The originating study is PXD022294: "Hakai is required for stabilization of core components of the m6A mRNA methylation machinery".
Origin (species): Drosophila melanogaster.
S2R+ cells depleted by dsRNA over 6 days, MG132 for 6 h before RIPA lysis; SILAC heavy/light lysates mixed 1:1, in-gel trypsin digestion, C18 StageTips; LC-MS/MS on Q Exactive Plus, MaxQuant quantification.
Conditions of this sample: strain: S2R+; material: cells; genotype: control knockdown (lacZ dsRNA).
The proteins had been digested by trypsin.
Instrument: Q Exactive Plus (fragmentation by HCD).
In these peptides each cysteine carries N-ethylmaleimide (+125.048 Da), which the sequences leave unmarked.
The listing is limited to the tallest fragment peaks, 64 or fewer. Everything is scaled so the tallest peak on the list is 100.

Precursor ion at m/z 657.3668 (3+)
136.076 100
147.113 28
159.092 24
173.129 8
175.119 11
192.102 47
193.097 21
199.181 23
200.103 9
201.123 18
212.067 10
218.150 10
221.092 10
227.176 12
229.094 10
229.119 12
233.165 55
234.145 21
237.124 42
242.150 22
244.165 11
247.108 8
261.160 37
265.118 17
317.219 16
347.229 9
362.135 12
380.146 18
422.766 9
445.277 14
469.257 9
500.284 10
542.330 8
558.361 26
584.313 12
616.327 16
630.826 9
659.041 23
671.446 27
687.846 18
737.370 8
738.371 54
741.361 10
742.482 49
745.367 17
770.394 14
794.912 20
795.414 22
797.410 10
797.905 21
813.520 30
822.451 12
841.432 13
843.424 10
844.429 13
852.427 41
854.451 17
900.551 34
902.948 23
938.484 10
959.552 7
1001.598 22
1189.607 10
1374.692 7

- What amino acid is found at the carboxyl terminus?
  Lysine (K)

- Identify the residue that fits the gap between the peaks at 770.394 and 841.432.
  The gap is 71.038, which matches alanine (A), residue mass 71.037.

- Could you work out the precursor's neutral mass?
  A neutral mass of 1969.079 Da follows from (m/z − 1.00728) × 3.

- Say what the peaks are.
  - y1 +K, 147.11
- y2 +A, 218.15
- y3 +V, 317.22
- y4 +Q, 445.28
- y5 +L, 558.36
- y6 +I, 671.45
- y7 +A, 742.48
- y8 +A, 813.52
- y9 +S, 900.55
- y10 +T, 1001.60
- b2 +NN, 229.09
- b5 +NKL, 584.31
- b6 +W, 770.39
- b7 +A, 841.43
- y2-17, 201.12
- b2-17, 212.07
- imm. W, 159.09

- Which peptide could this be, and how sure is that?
  NNNKLWAQTSAAILQVAK [0.99]
Further peaks fit a co-eluting peptide: YTDLTNADDDVRELLSK [z=3] - y2 234.15, b2 265.12, y3 347.23, b3 380.15, y8 959.55, y10 1189.61, y12 1374.69